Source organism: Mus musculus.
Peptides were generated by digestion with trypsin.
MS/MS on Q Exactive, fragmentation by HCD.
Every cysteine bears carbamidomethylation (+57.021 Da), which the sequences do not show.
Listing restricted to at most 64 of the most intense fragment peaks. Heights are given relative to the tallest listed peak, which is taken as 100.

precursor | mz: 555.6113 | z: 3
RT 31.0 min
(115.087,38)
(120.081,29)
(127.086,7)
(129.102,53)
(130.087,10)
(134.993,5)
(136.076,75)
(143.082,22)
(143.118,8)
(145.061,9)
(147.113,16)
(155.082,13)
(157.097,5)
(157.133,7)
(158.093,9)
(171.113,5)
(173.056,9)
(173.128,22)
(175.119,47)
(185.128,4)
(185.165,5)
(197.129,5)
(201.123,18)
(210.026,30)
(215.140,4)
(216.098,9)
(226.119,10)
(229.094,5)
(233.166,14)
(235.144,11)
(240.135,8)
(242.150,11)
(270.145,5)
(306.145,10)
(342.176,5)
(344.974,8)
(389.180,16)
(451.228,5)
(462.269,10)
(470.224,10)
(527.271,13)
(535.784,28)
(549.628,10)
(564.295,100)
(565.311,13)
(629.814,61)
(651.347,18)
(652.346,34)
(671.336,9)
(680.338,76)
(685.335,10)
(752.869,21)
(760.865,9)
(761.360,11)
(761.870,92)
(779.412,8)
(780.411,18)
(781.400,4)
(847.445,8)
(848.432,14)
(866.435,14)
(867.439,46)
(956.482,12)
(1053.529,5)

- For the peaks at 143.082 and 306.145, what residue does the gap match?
  The spacing comes out at 163.063. That corresponds to tyrosine (Y), residue mass 163.063.

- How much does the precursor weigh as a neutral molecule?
  Applying (m/z − 1.00728) × 3 yields 1663.812 Da.

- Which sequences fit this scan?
  (carb)-VYTMGPPREELSSR
Conf.: 85%
Next best: n/a

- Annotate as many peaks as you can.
  564.30 -> y_10 2+ | 761.87 -> y_13 2+ | 680.34 -> y_12 2+ | 136.08 -> imm(Y) | 629.81 -> y_11 2+ | 175.12 -> y_1 | 115.09 -> a_1 | 535.78 -> y_9 2+ | 173.13 -> int. LS-CO | 143.08 -> b_1 | 752.87 -> y_13-H2O 2+ | 201.12 -> int. LS | 389.18 -> b_3-H2O | 527.27 -> y_9-NH3 2+ | 155.08 -> int. GP | 956.48 -> y_8-NH3 | 462.27 -> y_4 | 306.15 -> b_2 | 671.34 -> y_12-H2O 2+ | 158.09 -> y_1-NH3 | 127.09 -> int. GP-CO | 1053.53 -> y_9-NH3

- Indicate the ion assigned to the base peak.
  m/z 564.295 = y_10 2+; the last 10 residues (GPPREELSSR), charge 2+.